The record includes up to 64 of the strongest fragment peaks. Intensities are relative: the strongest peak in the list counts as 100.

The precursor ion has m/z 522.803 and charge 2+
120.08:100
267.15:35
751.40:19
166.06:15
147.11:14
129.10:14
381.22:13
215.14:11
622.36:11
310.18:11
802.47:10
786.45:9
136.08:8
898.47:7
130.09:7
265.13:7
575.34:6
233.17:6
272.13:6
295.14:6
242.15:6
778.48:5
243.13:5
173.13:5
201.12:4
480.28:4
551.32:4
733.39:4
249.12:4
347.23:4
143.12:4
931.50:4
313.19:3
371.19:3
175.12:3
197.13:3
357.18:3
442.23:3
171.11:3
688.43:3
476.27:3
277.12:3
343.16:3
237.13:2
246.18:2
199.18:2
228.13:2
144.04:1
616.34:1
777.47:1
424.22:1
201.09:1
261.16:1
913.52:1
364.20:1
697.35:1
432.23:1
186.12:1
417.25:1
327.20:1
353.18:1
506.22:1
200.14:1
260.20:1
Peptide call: LENLVESIK
Conf.: high, 99%
PTMs: none | Monoisotopic mass: 1043.5863 Da | Share of listed intensity explained: 22% | Backbone bonds with an ion: 8 of 8 | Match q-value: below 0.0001 | Measured neutral mass: 1043.591 Da
Annotation: 129.10 = y1-H2O, 130.09 = y1-NH3, 147.11 = y1, 215.14 = a2, 243.13 = b2, 260.20 = y2, 347.23 = y3, 357.18 = b3, 476.27 = y4, 551.32 = b5-H2O, 575.34 = y5, 688.43 = y6, 802.47 = y7, 898.47 = b8, 931.50 = y8

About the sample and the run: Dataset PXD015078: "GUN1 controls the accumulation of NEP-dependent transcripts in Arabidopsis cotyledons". Organism(s): Arabidopsis thaliana. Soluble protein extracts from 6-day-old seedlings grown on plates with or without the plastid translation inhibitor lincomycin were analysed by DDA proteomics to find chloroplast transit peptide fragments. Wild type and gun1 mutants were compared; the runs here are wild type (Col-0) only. Sample conditions: strain: Col-0; genotype: wild type; material: seedlings (cotyledons); treatment: lincomycin; time: 6 days after sowing; extract: soluble protein fraction. The peptides come from proteins digested with trypsin. Measurements were performed with Q Exactive as the instrument.